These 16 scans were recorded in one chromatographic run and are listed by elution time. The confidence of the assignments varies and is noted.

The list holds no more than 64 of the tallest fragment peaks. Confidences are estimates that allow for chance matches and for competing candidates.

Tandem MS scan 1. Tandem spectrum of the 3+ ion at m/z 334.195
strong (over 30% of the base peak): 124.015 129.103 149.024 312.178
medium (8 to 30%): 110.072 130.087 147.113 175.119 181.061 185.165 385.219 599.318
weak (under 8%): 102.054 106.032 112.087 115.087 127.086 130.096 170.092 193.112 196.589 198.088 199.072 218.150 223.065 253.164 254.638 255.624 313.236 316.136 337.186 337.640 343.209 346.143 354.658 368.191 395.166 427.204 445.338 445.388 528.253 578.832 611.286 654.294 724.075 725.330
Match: not identified
Observed mass: 999.563 Da

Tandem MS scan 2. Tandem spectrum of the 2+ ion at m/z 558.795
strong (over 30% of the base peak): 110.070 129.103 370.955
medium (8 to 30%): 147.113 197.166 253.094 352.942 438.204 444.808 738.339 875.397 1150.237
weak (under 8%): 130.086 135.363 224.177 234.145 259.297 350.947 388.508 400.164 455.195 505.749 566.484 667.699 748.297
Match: KIHDFQNSK, 90%
Calculated mass: 1115.5724 Da
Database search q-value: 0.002
Observed mass: 1115.575 Da
Explained peaks: {"147.113": "y1", "234.145": "y2", "738.339": "y6", "875.397": "y7", "438.204": "y7(2+)", "129.103": "y1-H2O", "130.086": "y1-NH3", "224.177": "b2-H2O", "400.164": "internal HDF", "110.070": "Imm-H"}

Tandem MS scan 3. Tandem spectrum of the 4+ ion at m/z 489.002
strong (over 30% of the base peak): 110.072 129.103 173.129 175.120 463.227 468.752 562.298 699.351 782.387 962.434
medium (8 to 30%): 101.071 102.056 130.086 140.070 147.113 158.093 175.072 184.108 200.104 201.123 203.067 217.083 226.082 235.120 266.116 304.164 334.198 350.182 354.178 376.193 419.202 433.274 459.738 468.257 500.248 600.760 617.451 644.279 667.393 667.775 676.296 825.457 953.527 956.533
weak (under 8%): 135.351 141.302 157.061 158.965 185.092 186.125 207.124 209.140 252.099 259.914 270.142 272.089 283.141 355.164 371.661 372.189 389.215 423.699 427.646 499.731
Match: QTAAQNADTVQASPHTGKK, 90%
Calculated mass: 1951.9712 Da
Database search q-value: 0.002
Observed mass: 1951.979 Da
Explained peaks: {"147.113": "y1", "433.274": "y4", "667.393": "y6", "334.198": "y6(2+)", "825.457": "y8", "953.527": "y9", "372.189": "b4", "500.248": "b5", "129.103": "y1-H2O", "130.086": "y1-NH3", "468.257": "y9-H2O(2+)", "468.752": "y9-NH3(2+)", "782.387": "y15-H2O(2+)", "283.141": "b3-H2O", "354.178": "b4-H2O", "355.164": "b4-NH3", "101.071": "a1", "110.072": "Imm-H"}

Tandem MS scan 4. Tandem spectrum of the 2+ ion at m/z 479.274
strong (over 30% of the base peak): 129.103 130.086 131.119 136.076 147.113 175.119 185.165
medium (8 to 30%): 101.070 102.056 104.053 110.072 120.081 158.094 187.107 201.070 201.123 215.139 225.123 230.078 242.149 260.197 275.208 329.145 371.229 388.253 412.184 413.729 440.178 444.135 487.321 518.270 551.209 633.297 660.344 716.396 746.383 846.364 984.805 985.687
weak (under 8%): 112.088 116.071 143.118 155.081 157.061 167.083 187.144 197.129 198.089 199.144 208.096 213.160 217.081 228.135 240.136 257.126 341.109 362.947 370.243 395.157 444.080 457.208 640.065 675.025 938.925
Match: LQNDVQLK, 85%
Calculated mass: 956.5291 Da
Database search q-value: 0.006
Observed mass: 956.533 Da
Explained peaks: {"147.113": "y1", "260.197": "y2", "388.253": "y3", "487.321": "y4", "716.396": "y6", "242.149": "b2", "129.103": "y1-H2O", "130.086": "y1-NH3", "370.243": "y3-H2O", "371.229": "y3-NH3", "413.729": "y7-H2O(2+)", "225.123": "b2-NH3", "329.145": "internal NDV", "101.070": "Imm-Q"}

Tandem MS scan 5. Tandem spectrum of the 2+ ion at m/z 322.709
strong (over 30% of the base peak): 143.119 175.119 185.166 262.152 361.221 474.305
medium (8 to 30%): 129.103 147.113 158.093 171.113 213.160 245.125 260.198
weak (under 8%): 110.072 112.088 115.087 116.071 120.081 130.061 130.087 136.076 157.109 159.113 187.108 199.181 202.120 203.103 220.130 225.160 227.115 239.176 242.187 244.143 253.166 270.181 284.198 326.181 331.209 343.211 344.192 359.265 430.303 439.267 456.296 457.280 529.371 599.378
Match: no reliable match
Observed mass: 643.403 Da

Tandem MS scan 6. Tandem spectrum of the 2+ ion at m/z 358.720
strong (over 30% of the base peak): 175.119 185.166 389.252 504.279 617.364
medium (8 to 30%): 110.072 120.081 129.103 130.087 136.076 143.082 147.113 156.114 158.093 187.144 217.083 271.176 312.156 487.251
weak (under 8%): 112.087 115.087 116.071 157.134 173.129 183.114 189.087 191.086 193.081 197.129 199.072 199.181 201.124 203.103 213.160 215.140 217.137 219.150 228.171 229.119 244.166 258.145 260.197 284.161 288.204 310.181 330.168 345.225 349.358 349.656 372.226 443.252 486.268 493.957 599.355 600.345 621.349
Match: unassigned
Observed mass: 715.425 Da

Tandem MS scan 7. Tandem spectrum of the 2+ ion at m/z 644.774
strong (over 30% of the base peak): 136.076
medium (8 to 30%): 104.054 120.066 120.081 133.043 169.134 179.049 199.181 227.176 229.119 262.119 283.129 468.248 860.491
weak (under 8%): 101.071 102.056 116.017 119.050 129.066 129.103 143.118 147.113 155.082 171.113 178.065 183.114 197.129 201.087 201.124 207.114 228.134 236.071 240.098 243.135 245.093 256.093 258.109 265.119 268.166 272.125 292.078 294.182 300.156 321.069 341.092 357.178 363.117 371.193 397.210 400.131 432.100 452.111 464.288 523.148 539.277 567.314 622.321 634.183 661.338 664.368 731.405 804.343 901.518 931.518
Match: LLEQC(+57.02)C(+57.02)MAYT, 65%
Observed mass: 1287.533 Da
Explained peaks: {"120.066": "y1", "283.129": "y2", "227.176": "b2", "804.343": "b6", "102.056": "y1-H2O", "265.119": "y2-H2O", "199.181": "a2", "363.117": "internal C(+57.02)MA", "371.193": "internal LEQ", "452.111": "internal C(+57.02)C(+57.02)M", "523.148": "internal C(+57.02)C(+57.02)MA", "101.071": "Imm-Q", "104.054": "Imm-M", "133.043": "Imm-C(cam)", "136.076": "Imm-Y"}
Probably mixed in: GAVEAPVAEAVFK, 2+, precursor 644.35. Ions: b2 129.066, y1 147.113, b3 228.134, y2 294.182, b4 357.178, y4 464.288, y6 664.368, y8 860.491

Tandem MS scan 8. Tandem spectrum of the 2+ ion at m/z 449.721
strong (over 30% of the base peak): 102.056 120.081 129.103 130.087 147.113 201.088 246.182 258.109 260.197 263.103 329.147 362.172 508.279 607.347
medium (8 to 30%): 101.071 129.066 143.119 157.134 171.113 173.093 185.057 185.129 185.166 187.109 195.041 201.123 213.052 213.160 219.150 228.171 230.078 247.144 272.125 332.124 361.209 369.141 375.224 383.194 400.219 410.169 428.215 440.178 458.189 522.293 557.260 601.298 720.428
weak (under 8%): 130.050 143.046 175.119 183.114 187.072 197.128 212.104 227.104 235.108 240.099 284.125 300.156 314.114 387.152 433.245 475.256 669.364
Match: DNFFDIK, 80%
Observed mass: 897.427 Da
Explained peaks: {"147.113": "y1", "260.197": "y2", "375.224": "y3", "522.293": "y4", "669.364": "y5", "230.078": "b2", "129.103": "y1-H2O", "130.087": "y1-NH3", "213.052": "b2-NH3", "410.169": "internal FFD", "120.081": "Imm-F"}
Probably mixed in: VAEGAEALVFDVK, 3+, precursor 449.91. Ions: b2 171.113, y2 246.182, b3 300.156, y3 361.209, b5 428.215, y4 508.279, b6 557.260, y5 607.347, y6 720.428

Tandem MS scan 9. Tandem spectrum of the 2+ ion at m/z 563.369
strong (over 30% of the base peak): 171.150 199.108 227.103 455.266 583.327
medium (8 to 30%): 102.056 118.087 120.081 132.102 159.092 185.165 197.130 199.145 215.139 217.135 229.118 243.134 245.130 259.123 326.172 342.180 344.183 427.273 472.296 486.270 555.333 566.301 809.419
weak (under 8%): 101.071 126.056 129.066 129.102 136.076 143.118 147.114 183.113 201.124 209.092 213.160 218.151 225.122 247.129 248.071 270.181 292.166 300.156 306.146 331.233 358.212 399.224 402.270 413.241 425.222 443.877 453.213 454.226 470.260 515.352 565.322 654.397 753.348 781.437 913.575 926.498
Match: no reliable match
Observed mass: 1124.723 Da

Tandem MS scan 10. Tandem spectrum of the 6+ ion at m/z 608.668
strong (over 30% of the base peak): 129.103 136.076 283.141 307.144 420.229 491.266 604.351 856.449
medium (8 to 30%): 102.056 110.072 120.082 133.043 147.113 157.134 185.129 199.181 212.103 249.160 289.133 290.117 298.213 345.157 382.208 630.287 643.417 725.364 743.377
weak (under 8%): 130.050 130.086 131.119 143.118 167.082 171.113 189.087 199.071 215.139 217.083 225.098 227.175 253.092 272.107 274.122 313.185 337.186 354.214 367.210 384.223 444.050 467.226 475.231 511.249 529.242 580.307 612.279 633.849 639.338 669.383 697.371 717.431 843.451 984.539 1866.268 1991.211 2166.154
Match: not identified
Observed mass: 3645.964 Da

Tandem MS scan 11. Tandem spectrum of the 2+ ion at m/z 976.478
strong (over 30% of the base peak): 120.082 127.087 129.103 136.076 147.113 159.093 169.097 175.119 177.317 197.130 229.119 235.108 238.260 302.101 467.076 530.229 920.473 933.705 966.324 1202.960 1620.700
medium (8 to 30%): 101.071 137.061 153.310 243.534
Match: no peptide assigned
Observed mass: 1950.941 Da

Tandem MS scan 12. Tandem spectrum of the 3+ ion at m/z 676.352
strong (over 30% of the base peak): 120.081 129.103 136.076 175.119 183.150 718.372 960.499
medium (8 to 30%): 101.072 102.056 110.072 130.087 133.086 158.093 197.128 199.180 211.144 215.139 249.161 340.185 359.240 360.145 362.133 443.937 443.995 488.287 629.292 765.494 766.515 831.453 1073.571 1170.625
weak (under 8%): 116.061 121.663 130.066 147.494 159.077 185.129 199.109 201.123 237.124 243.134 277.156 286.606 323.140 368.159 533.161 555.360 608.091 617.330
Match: unassigned
Observed mass: 2026.034 Da
Seems to contain ions of: LYDTYGFPIELTEELAR, 3+, precursor 677.35. Ions: y1 175.119, b2 277.156, y3 359.240, y4 488.287, y6 718.372, y7 831.453, y8 960.499

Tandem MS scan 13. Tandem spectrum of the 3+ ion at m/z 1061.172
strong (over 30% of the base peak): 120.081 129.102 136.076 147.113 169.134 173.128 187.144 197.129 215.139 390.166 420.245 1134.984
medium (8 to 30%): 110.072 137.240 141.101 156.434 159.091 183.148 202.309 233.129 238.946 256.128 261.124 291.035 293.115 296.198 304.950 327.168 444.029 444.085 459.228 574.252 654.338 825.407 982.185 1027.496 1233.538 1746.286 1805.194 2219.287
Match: unknown
Observed mass: 3180.494 Da

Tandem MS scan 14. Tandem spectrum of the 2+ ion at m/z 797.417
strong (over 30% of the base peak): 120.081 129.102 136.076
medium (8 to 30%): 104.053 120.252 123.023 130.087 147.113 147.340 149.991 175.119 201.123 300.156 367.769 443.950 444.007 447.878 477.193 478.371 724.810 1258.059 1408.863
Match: unassigned
Observed mass: 1592.819 Da

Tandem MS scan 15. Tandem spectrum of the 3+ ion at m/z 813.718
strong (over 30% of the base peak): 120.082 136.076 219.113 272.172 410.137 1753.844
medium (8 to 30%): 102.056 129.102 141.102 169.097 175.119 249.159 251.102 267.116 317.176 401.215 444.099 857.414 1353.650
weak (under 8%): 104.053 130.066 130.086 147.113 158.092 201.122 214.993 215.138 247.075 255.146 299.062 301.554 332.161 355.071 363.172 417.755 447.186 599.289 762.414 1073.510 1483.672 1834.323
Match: YMDYLPAYDLEFFRVDEPR, 85%
Calculated mass: 2438.1253 Da
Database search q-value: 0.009
Observed mass: 2438.132 Da
Explained peaks: {"175.119": "y1", "272.172": "y2", "401.215": "y3", "1753.844": "y14", "410.137": "b3", "158.092": "y1-NH3", "255.146": "y2-NH3", "267.116": "a2", "141.102": "internal PA-CO", "169.097": "internal PA", "247.075": "internal MD", "332.161": "internal PAY", "447.186": "internal PAYD", "102.056": "Imm-E", "104.053": "Imm-M", "120.082": "Imm-F", "136.076": "Imm-Y"}

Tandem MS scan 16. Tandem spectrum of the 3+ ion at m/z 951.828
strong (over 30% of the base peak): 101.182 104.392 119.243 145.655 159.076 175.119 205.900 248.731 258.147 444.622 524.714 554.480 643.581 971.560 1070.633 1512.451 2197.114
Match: unassigned
Observed mass: 2852.462 Da

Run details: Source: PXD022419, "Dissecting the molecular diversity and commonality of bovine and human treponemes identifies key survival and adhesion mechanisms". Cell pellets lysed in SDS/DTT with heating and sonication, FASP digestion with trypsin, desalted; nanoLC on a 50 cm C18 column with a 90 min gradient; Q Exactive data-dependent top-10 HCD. Sample details: material: cell pellet. Digestion protease: trypsin. Spectra from Q Exactive.